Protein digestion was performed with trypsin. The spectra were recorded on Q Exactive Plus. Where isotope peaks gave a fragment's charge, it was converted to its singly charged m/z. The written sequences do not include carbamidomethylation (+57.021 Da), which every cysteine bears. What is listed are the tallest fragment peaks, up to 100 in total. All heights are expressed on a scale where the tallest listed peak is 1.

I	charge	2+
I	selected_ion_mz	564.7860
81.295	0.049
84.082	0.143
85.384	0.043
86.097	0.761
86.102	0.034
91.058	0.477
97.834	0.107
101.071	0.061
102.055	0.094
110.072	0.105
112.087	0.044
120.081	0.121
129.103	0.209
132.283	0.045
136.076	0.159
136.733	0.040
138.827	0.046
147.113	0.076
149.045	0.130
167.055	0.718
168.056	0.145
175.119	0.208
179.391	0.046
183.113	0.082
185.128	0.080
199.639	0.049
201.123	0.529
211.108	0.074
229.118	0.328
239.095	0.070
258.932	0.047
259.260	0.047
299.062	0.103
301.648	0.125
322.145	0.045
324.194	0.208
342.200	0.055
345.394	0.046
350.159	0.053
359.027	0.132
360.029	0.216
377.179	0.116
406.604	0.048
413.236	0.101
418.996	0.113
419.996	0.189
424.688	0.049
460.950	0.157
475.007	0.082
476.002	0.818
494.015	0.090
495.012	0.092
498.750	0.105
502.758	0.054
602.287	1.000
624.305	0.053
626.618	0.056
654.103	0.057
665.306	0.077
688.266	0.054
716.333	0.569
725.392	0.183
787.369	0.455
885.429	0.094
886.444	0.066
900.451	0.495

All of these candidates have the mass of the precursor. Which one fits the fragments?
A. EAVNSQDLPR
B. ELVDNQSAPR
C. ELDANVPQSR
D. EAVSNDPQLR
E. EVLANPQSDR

Option E. Looking at matched b and y ions, we get 1 for A, 4 for B, 2 for C, 1 for D and 10 for E.

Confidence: 0.99
Annotation:
602.29 → y5
86.10 → immonium L/I
716.33 → y6
201.12 → a2
900.45 → y8
787.37 → y7
229.12 → b2
324.19 → b3-H2O
175.12 → y1
301.65 → y5++
377.18 → y3
413.24 → b4
102.06 → a1
185.13 → internal-LA
211.11 → b2-H2O
101.07 → immonium Q
342.20 → b3
350.16 → y6-NH3++
112.09 → immonium R-NH3